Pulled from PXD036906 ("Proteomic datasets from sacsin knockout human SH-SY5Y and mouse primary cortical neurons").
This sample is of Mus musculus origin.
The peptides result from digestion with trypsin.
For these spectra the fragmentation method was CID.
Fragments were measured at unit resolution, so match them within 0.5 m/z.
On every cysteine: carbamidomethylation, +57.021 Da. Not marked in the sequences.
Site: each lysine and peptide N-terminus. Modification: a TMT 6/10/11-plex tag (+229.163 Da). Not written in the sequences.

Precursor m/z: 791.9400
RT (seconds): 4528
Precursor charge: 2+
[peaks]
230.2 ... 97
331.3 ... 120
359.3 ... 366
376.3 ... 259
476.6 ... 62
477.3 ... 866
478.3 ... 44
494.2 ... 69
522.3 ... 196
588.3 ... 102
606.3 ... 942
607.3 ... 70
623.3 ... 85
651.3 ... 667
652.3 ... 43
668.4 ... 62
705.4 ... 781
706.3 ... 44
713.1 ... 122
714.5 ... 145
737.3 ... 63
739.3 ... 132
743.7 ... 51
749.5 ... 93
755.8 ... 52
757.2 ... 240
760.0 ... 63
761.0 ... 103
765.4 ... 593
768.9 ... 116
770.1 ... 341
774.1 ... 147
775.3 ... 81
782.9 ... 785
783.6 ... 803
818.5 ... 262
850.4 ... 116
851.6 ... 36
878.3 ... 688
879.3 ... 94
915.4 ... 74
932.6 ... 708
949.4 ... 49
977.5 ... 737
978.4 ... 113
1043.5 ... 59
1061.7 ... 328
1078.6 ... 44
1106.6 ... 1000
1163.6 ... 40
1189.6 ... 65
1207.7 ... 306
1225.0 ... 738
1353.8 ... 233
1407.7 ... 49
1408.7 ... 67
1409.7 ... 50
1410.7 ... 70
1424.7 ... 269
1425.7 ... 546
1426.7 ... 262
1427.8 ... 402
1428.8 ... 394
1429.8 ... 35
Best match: EYENLVETK
Certainty: very strong
Formula: C65[13C]8H117N13[15N]2O23
Monoisotopic mass: 1581.8656 Da
Mass error: -0.1 ppm
Matched intensity: 69%
Backbone bonds with an ion: 8 of 8
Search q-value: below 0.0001
Protein: S phase cyclin A-associated protein in the ER (Scaper, F8VQ70)
Protein positions: 884-892
Observed mass: 1581.865 Da
Assignments: 331.3 [a1] | 359.3 [b1] | 376.3 [y1] | 477.3 [y2] | 478.3 [y2 isotope] | 494.2 [a2] | 522.3 [b2] | 588.3 [y3-H2O] | 606.3 [y3] | 607.3 [y3 isotope] | 623.3 [a3] | 651.3 [b3] | 652.3 [b3 isotope] | 705.4 [y4] | 706.3 [y4 isotope] | 737.3 [a4] | 765.4 [b4] | 782.9 [precursor-H2O 2+] | 818.5 [y5] | 850.4 [a5] | 878.3 [b5] | 879.3 [b5 isotope] | 915.4 [y6-NH3] | 932.6 [y6] | 949.4 [a6] | 977.5 [b6] | 978.4 [b6 isotope] | 1043.5 [y7-H2O] | 1061.7 [y7] | 1078.6 [a7] | 1106.6 [b7] | 1189.6 [b8-H2O] | 1207.7 [b8] | 1225.0 [y8]